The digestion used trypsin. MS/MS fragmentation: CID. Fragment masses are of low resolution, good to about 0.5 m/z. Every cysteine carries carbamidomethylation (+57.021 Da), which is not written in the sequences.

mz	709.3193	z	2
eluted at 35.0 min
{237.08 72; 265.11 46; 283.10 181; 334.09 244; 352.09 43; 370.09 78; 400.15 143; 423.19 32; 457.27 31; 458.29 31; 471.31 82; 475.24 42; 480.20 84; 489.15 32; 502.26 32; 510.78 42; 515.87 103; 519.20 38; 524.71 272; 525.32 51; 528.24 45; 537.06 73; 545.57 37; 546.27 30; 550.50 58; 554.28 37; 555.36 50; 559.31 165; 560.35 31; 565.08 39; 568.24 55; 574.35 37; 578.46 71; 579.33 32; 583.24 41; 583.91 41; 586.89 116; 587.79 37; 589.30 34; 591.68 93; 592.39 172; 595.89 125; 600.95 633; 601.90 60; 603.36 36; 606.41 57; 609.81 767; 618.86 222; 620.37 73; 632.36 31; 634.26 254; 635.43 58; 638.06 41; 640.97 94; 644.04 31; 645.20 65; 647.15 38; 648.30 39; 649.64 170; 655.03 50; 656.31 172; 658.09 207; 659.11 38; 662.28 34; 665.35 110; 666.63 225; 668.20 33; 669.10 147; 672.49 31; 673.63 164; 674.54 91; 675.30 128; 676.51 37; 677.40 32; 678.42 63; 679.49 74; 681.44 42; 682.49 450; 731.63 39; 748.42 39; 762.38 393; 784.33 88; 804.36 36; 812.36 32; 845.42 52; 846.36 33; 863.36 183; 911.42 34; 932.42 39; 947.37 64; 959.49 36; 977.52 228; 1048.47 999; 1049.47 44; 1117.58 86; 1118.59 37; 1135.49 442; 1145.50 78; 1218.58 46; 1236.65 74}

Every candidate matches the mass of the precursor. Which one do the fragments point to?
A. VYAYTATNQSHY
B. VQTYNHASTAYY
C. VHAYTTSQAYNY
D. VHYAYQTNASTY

D.

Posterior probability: 99%
Assigned peaks: {"237.08": "b2", "265.11": "y2-H2O", "283.10": "y2", "352.09": "y3-H2O", "370.09": "y3", "400.15": "b3", "423.19": "y4-H2O", "471.31": "b4", "524.71": "b9++", "555.36": "y5", "609.81": "b11-H2O++", "618.86": "b11++", "634.26": "b5", "635.43": "b5 M+1", "656.31": "y6", "762.38": "b6", "784.33": "y7", "845.42": "b7-H2O", "863.36": "b7", "947.37": "y8", "959.49": "b8-H2O", "977.52": "b8", "1048.47": "b9", "1049.47": "b9 M+1", "1135.49": "b10", "1218.58": "b11-H2O", "1236.65": "b11"}